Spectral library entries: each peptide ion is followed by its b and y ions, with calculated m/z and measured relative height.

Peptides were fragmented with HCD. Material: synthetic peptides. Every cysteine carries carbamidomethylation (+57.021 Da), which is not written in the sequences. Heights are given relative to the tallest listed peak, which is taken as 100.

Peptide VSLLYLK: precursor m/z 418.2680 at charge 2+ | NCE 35
{147.113, 100} y1;{187.108, 38} b2;{260.197, 79} y2;{423.260, 60} y3
{536.344, 35} y4;{649.428, 50} y5;{736.460, 99} y6

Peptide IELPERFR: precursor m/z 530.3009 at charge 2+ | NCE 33
{175.119, 16} y1;{243.134, 55} b2;{322.187, 4} y2;{352.696, 22} y5++
{356.218, 4} b3;{409.238, 100} y6++;{473.759, 10} y7++;{478.288, 6} y3
{582.313, 1} b5;{607.331, 1} y4;{704.384, 16} y5;{738.414, 3} b6
{817.468, 5} y6;{885.483, 2} b7;{946.510, 3} y7

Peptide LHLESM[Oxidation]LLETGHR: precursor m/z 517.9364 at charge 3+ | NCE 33
{156.593, 1} y2++;{175.119, 17} y1;{185.103, 1} y3++;{235.627, 5} y4++
{247.142, 1} b4++;{251.150, 30} b2;{290.658, 1} b5++;{300.148, 2} y5++
{312.178, 5} y2;{356.690, 6} y6++;{364.176, 11} b6++;{364.234, 9} b3
{369.199, 18} y3;{413.233, 1} y7++;{420.718, 4} b7++;{470.247, 54} y4
{477.260, 1} b8++;{486.750, 1} y8++;{493.277, 7} b4;{530.266, 4} y9++
{580.309, 11} b5;{594.788, 1} y10++;{599.290, 100} y5;{651.330, 5} y11++
{712.374, 36} y6;{719.859, 2} y12++;{727.344, 46} b6;{825.458, 9} y7
{840.428, 33} b7;{953.512, 2} b8;{972.493, 1} y8;{1059.525, 1} y9
{1082.555, 1} b9

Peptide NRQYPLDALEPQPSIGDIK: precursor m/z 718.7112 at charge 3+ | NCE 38
{147.113, 13} y1;{260.197, 24} y2;{271.151, 7} b2;{281.640, 2} b4++
{330.167, 12} b5++;{365.211, 2} y7++;{375.224, 3} y3;{386.709, 4} b6++
{399.210, 10} b3;{432.245, 17} y4;{444.222, 11} b7++;{477.766, 3} y9++
{479.741, 10} b8++;{545.329, 11} y5;{562.273, 45} b4;{632.361, 9} y6
{649.330, 1} b11++;{659.326, 2} b5;{729.414, 100} y7;{772.410, 8} b6
{857.473, 2} y8;{887.437, 87} b7;{954.525, 35} y9;{958.474, 47} b8
{1071.558, 10} b9;{1083.568, 2} y10;{1200.601, 20} b10